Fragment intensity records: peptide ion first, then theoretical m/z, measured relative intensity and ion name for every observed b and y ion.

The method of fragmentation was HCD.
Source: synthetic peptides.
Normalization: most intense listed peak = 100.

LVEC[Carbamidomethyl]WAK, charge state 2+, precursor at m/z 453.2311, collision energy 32
147.113 9 y1
213.160 20 b2
218.150 16 y2
404.229 30 y3
564.260 29 y4
693.302 100 y5
792.371 43 y6

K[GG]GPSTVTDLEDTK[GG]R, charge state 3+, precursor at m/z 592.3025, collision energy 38
175.119 38 y1
300.167 13 b2
417.257 11 y2
438.233 5 y6 2+
484.251 7 b4
518.305 54 y3
585.299 48 b5
633.331 90 y4
684.367 27 b6
762.374 100 y5
785.415 9 b7
875.458 41 y6
900.442 26 b8
990.485 37 y7
1091.533 23 y8

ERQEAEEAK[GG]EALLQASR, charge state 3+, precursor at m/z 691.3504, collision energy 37
175.119 15 y1
262.151 8 y2
286.151 6 b2
333.188 19 y3
414.210 5 b3
461.247 41 y4
543.252 20 b4
565.320 2 y9 2+
574.331 69 y5
593.278 3 b9 2+
614.289 20 b5
687.415 60 y6
743.332 44 b6
758.452 100 y7
872.374 71 b7
887.495 99 y8
943.412 53 b8
1129.632 10 y9
1185.549 3 b9
1200.670 5 y10
1314.592 2 b10

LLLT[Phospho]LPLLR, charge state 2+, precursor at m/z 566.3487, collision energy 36
175.119 19 y1
227.175 54 b2
249.674 10 y4 2+
288.203 4 y2
340.259 2 b3
401.287 4 y3
498.340 100 y4
611.424 31 y5
792.438 1 y6

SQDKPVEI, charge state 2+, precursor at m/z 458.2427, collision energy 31
132.102 100 y1
216.098 71 b2
261.145 13 y2
331.125 26 b3
392.695 5 b7 2+
457.266 64 y4
459.220 11 b4
556.273 12 b5
585.361 12 y5
655.341 35 b6
700.388 53 y6
784.384 33 b7

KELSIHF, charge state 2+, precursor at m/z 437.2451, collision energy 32
166.086 10 y1
303.145 100 y2
354.706 10 b6 2+
371.229 8 b3
416.229 8 y3
458.261 12 b4
503.261 17 y4
571.345 29 b5
616.345 29 y5
745.388 28 y6

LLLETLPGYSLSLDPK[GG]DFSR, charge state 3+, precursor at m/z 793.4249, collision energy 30
175.119 2 y1
227.175 36 b2
262.151 2 y2
340.259 7 b3
409.219 7 y3
432.222 17 y6 2+
469.302 4 b4
489.736 3 y7 2+
524.246 4 y4
570.350 6 b5
589.794 1 y9 2+
646.336 1 y10 2+
683.434 4 b6
689.852 1 y11 2+
766.384 2 y5
771.383 2 y12 2+
799.894 2 y13 2+
848.420 100 y14 2+
863.437 52 y6
904.963 13 y15 2+
955.486 2 y16 2+
978.464 17 y7
1020.008 2 y17 2+
1076.550 2 y18 2+
1091.548 7 y8
1178.580 14 y9
1291.664 4 y10
1378.696 6 y11
1598.781 1 y13
1695.834 5 y14

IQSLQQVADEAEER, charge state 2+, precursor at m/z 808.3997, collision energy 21
175.119 3 y1
242.150 79 b2
304.162 11 y2
329.182 26 b3
433.204 18 y3
442.266 17 b4
504.241 12 y4
570.325 26 b5
587.770 4 y10 2+
633.284 17 y5
687.828 23 y12 2+
698.383 23 b6
748.311 38 y6
751.858 27 y13 2+
797.452 39 b7
819.348 100 y7
868.489 17 b8
918.416 52 y8
983.516 10 b9
1046.475 54 y9
1112.558 4 b10
1174.533 47 y10
1183.595 5 b11
1287.618 14 y11
1312.638 4 b12
1374.650 72 y12
1441.681 3 b13

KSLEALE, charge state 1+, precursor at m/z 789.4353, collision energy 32
216.134 15 b2
261.145 13 y2
329.218 21 b3
458.261 39 b4
461.224 10 y4
529.298 77 b5
642.382 100 b6

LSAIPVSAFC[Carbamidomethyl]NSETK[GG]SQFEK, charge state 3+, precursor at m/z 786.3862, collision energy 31
147.113 5 y1
201.123 8 b2
272.160 31 b3
276.155 2 y2
385.245 7 b4
423.224 6 y3
551.282 4 y4
638.314 15 y5
736.328 5 y11 2+
809.862 6 y12 2+
845.380 5 y13 2+
880.452 7 y6
888.896 18 y14 2+
938.431 5 y15 2+
981.500 10 y7
986.957 100 y16 2+
1043.499 5 y17 2+
1110.543 4 y8
1197.575 8 y9
1311.618 10 y10
1471.648 8 y11
1618.717 6 y12
1776.786 2 y14

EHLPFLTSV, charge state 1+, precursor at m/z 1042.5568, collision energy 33
205.118 10 y2
267.109 87 b2
306.166 6 y3
380.193 100 b3
419.250 5 y4
477.246 2 b4
566.318 2 y5
624.314 14 b5
663.371 44 y6
737.398 9 b6
776.455 9 y7
838.446 3 b7
913.514 2 y8
925.478 1 b8